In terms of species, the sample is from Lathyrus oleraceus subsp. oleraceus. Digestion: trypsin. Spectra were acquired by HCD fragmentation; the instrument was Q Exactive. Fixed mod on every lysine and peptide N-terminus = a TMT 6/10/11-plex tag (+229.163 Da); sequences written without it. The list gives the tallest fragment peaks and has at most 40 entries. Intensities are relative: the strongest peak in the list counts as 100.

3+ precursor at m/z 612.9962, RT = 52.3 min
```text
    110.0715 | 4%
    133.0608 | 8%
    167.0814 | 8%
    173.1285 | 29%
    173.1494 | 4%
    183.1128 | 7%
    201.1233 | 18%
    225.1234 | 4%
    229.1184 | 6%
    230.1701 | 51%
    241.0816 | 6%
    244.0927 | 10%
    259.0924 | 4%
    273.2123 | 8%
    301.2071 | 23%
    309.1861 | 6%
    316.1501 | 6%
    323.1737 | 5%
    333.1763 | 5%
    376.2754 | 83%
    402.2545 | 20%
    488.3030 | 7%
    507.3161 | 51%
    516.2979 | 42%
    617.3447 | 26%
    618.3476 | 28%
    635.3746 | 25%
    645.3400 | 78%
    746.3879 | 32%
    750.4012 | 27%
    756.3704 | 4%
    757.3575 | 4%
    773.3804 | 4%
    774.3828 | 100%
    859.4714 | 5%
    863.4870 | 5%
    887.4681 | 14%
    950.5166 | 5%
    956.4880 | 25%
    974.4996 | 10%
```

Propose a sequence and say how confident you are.
ATNEELSLDQMK (secure, 99%)

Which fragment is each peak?
b5 at 774.3828, y1 at 376.2754, b4 at 645.3400, y2 at 507.3161, whole tag at 230.1701, b3 at 516.2979, a5 at 746.3879, int. LS-CO at 173.1285, y3-NH3 at 618.3476, y4 at 750.4012, a4 at 617.3447, y3 at 635.3746, b7-H2O at 956.4880, b1 at 301.2071, b2 at 402.2545, int. LS at 201.1233, b6 at 887.4681, int. NE at 244.0927, b7 at 974.4996, a1 at 273.2123, a3 at 488.3030, int. LS-H2O at 183.1128, int. SLD at 316.1501, int. EE-H2O at 241.0816, int. LD at 229.1184, a6 at 859.4714, y6 at 950.5166, y5 at 863.4870, b5-NH3 at 757.3575, b5-H2O at 756.3704, int. EE at 259.0924

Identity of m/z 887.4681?
At m/z 887.4681: b6, corresponding to the first 6 residues (ATNEEL), charge 1+.

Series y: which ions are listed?
y1, y2, y3, y4, y5 and y6.